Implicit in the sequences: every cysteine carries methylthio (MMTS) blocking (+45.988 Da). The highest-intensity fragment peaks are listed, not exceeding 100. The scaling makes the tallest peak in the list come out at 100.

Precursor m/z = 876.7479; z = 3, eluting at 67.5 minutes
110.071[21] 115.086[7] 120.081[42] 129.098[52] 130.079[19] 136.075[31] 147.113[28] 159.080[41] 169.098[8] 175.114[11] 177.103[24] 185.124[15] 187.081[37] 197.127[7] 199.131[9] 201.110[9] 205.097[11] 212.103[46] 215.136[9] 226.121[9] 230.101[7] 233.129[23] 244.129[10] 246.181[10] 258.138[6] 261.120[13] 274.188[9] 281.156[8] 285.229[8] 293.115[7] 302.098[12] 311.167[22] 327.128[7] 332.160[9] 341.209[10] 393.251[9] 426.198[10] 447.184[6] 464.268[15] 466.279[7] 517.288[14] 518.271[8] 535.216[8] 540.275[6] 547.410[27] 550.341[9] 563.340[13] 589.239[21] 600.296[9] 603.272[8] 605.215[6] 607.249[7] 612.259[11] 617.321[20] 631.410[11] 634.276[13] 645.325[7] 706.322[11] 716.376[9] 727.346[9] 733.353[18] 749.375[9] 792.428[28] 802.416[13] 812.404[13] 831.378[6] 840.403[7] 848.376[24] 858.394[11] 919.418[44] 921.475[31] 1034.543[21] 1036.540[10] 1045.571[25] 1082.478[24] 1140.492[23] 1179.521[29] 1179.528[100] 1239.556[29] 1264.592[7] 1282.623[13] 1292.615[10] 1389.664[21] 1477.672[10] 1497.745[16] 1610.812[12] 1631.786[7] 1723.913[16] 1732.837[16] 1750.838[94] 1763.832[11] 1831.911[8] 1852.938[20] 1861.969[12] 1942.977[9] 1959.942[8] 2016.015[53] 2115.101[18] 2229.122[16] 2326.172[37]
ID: DSM[+15.9949]SSVKPYEVPIPYADVVNPCR
Posterior probability: 0.90
PTMs: oxidation on M3; Formula: C114H178N28O37S3; Monoisotopic mass: 2627.2070 Da; Precursor error: +5.7 ppm; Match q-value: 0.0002; Precursor neutral mass: 2627.222 Da
Fragment assignments:
| m/z | ion |
|---|---|
| 535.216 | y4 |
| 634.276 | y5 |
| 733.353 | y6 |
| 919.418 | y8 |
| 1082.478 | y9 |
| 1179.528 | y10 |
| 1292.615 | y11 |
| 1389.664 | y12 |
| 848.376 | b8 |
| 1140.492 | b10 |
| 1239.556 | b11 |
| 605.215 | b6-H2O |
| 1763.832 | b16-NH3 |
| 332.160 | int. PYA |
| 645.325 | int. PYADVV |
| 136.075 | imm. Y |

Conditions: The sample comes from Acipenser baerii. Sample conditions: material: seminal plasma; treatment: LH-RH injection. The digestion used trypsin. The peptides were measured on Orbitrap Exploris 480.